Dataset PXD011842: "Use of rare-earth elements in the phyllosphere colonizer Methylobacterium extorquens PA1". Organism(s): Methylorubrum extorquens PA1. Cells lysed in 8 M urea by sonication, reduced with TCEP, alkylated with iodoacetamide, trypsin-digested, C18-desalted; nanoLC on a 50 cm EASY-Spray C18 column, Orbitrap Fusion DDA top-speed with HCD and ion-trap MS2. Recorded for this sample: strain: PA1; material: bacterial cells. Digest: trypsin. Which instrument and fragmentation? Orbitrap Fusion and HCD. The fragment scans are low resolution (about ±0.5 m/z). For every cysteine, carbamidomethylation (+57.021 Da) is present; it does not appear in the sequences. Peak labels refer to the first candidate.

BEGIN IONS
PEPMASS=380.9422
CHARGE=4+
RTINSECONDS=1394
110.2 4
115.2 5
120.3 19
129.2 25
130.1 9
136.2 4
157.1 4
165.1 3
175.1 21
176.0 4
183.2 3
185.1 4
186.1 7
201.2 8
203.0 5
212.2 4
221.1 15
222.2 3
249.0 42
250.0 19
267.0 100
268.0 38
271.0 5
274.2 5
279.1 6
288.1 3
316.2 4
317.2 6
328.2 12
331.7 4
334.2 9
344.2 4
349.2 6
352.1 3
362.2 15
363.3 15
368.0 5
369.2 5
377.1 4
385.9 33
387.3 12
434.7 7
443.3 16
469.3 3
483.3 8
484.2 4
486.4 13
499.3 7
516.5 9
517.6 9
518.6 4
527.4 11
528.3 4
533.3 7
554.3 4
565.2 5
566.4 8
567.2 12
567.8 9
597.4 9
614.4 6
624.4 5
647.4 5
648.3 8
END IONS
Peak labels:
y1	175.1
y2	288.1
y4	499.3
y5 2+	328.2
y6 2+	385.9
y7 2+	443.3
y9 2+	567.2
b2	203.0
F immonium	120.3
Proposed sequence: DSGKTFDDRPNIR - high, 99%
Modified residues: none
Calculated monoisotopic mass: 1519.7379 Da
Precursor error: +1.2 ppm
Explained intensity: 19%
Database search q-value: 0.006
Precursor neutral mass: 1519.740 Da
Order not shown by the fragments: D1-S2, G3-K4, T5-F6, P10-N11